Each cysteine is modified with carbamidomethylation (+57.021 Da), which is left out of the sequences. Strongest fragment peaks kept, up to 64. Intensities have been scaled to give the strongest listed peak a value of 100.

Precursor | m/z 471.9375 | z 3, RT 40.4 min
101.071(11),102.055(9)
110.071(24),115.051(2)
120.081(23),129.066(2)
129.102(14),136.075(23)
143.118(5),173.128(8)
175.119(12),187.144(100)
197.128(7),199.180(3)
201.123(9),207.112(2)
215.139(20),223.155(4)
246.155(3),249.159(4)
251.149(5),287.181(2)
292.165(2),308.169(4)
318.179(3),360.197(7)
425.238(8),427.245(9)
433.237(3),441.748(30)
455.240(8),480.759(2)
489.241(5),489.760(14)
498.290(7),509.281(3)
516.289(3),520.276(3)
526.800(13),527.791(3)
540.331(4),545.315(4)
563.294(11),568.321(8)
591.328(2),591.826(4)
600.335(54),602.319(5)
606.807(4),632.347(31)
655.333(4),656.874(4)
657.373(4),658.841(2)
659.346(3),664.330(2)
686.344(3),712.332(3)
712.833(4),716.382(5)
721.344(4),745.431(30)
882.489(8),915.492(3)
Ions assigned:
- y4+, 545.315
- y5+ +S, 632.347
- y6+ +L, 745.431
- y7+ +H, 882.489
- y7++, 441.748
- y8++ +L, 498.290
- y9++ +G, 526.800
- y10++ +F, 600.335
- y11++ +L, 656.874
- b2+ +TL, 215.139
- y1-H2O+, 115.051
- y7-NH3++, 433.237
- y10-H2O++, 591.328
- y10-NH3++, 591.826
- b2-H2O+, 197.128
- a2+, 187.144
- int LS-CO, 173.128
- int LS, 201.123
- int LH-CO, 223.155
- int LH, 251.149
- int GLH, 308.169
- int LFG, 318.179
- int FGLH, 455.240
- imm. Q, 101.071
- imm. H, 110.071
- imm. F, 120.081
- y11++ isotope, 657.373
Assignment: TLFGLHLSQKRN (secure)
PTMs: none
Intensity explained: 68%
Backbone bonds with an ion: 8 of 11
Protein: Bifunctional purine biosynthesis protein ATIC (ATIC, P31939)
Neutral mass: 1412.791 Da

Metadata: The material is from Homo sapiens. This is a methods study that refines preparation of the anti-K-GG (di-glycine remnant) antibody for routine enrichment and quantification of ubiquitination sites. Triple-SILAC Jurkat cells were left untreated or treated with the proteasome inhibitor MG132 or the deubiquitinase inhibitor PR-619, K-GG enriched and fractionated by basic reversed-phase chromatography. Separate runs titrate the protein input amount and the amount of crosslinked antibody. Conditions of this sample: extract: K-GG peptide immunoprecipitation; dose: 15 mg protein input. Fragmented using HCD.